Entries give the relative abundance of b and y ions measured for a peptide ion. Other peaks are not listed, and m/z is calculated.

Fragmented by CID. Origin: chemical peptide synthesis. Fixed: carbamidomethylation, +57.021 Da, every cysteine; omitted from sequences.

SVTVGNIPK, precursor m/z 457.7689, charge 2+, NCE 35
147.113	1	y1
187.108	28	b2
244.166	24	y2
288.155	10	b3
357.250	3	y3
364.719	28	y7²⁺
387.224	6	b4
414.253	2	y8²⁺
444.245	2	b5
471.293	2	y4
528.314	33	y5
627.382	17	y6
671.372	15	b7
728.430	100	y7
768.425	2	b8

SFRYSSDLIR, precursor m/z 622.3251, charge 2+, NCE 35
175.119	2	y1
235.108	3	b2
288.203	2	y2
391.209	8	b3
401.287	77	y3
478.727	2	b8²⁺
505.275	3	y8²⁺
516.314	2	y4
554.272	1	b4
578.809	2	y9²⁺
603.346	6	y5
641.304	1	b5
690.378	14	y6
728.336	1	b6
843.363	100	b7
853.441	30	y7
956.447	21	b8
1069.531	21	b9

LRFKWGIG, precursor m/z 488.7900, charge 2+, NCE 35
189.123	6	y2
246.145	2	y3
270.192	16	b2
366.221	20	b5²⁺
394.732	14	b6²⁺
417.261	8	b3
432.224	14	y4
451.274	100	b7²⁺
545.356	47	b4
560.319	2	y5
707.388	12	y6
731.435	22	b5
788.457	16	b6

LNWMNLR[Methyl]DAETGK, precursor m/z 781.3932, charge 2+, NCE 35
305.182	31	y3
414.214	14	b3
434.225	6	y4
452.248	3	y8²⁺
505.262	40	y5
509.270	2	y9²⁺
529.266	2	b8²⁺
545.254	2	b4
564.785	3	b9²⁺
574.790	6	y10²⁺
620.289	13	y6
629.306	2	b10²⁺
659.297	13	b5
667.830	69	y11²⁺
679.830	3	b11²⁺
708.340	5	b12²⁺
724.851	22	y12²⁺
772.381	100	b6
790.405	9	y7
903.489	11	y8
942.498	14	b7
1017.532	32	y9
1057.525	70	b8
1128.562	18	b9
1148.573	22	y10
1257.604	82	b10
1334.652	12	y11
1358.652	28	b11
1415.674	24	b12

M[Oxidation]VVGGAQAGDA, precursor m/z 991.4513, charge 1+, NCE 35
333.140	3	y4
346.180	4	b3
403.201	2	b4
461.199	14	y5
531.260	11	b6
532.236	8	y6
589.258	9	y7
646.279	53	y8
659.318	42	b7
730.355	71	b8
745.348	60	y9
787.377	20	b9
902.404	100	b10

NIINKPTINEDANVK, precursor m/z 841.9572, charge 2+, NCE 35
341.218	4	b3
431.261	7	y4
455.261	3	b4
546.288	3	y5
583.356	2	b5
614.830	4	y11²⁺
662.349	1	b12²⁺
671.852	5	y12²⁺
675.331	2	y6
680.409	2	b6
719.370	3	b13²⁺
728.394	16	y13²⁺
768.904	5	b14²⁺
784.936	3	y14²⁺
789.374	8	y7
894.541	4	b8
902.458	2	y8
1003.505	4	y9
1008.584	1	b9
1100.558	100	y10
1137.626	3	b10
1228.653	10	y11
1252.653	10	b11
1323.690	1	b12
1342.696	15	y12
1437.733	2	b13
1455.780	3	y13
1536.802	3	b14

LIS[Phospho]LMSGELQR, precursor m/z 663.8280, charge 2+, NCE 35
227.175	13	b2
303.178	11	y2
394.174	9	b3
410.703	9	y7²⁺
416.262	25	y3
507.258	9	b4
545.304	12	y4
550.744	7	y9²⁺
602.326	55	y5
607.286	14	y10²⁺
638.298	26	b5
689.358	100	y6
725.330	4	b6
820.398	61	y7
911.394	4	b8
933.482	17	y8
1024.479	3	b9
1100.481	40	y9
1152.537	5	b10

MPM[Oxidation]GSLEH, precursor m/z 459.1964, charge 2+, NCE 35
156.077	11	y1
229.101	5	b2
243.121	3	y4²⁺
285.119	6	y2
345.150	17	y6²⁺
376.136	7	b3
393.676	100	y7²⁺
398.203	4	y3
433.157	2	b4
485.235	2	y4
520.189	2	b5
542.257	18	y5
633.273	8	b6
689.292	12	y6
762.316	11	b7
786.345	22	y7

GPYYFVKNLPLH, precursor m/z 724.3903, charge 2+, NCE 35
269.161	5	y2
318.145	6	b3
366.214	36	y3
479.298	8	y4
481.208	7	b4
484.290	3	y8²⁺
565.821	23	y9²⁺
590.313	3	b10²⁺
593.341	22	y5
628.277	14	b5
647.353	16	y10²⁺
695.880	100	y11²⁺
727.345	5	b6
820.504	31	y7
855.440	6	b7
967.572	40	y8
969.483	6	b8
1082.567	45	b9
1130.636	17	y9
1179.620	10	b10
1292.704	55	b11
1293.699	33	y10

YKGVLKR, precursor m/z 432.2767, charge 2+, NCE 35
175.119	26	y1
258.187	3	y4²⁺
286.698	2	y5²⁺
292.166	22	b2
303.214	5	y2
345.221	2	b6²⁺
349.187	2	b3
350.745	17	y6²⁺
416.298	14	y3
448.255	2	b4
515.366	5	y4
561.340	4	b5
572.388	100	y5
689.434	5	b6
700.483	2	y6

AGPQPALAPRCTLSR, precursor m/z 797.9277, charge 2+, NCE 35
226.119	26	b3
262.151	7	y2
354.177	30	b4
375.235	11	y3
445.237	7	y7²⁺
451.230	11	b5
476.283	22	y4
480.275	7	b10²⁺
522.267	19	b6
537.298	19	y9²⁺
572.816	7	y10²⁺
610.814	7	b12²⁺
621.343	100	y11²⁺
635.351	48	b7
636.313	63	y5
667.356	15	b13²⁺
685.372	15	y12²⁺
706.388	48	b8
710.872	7	b14²⁺
733.898	85	y13²⁺
762.409	67	y14²⁺
889.467	37	y7
959.542	30	b10
960.504	48	y8
1073.588	7	y9
1119.573	11	b11
1144.625	7	y10
1220.620	11	b12
1241.678	41	y11
1333.704	19	b13
1420.737	70	b14

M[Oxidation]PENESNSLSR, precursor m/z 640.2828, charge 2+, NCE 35
245.095	19	b2
262.151	33	y2
374.138	14	b3
375.235	19	y3
462.267	33	y4
488.181	10	b4
566.765	52	y10²⁺
576.310	38	y5
617.224	24	b5
663.342	90	y6
792.385	43	y7
906.428	100	y8
1018.415	19	b9
1035.470	48	y9
1132.523	14	y10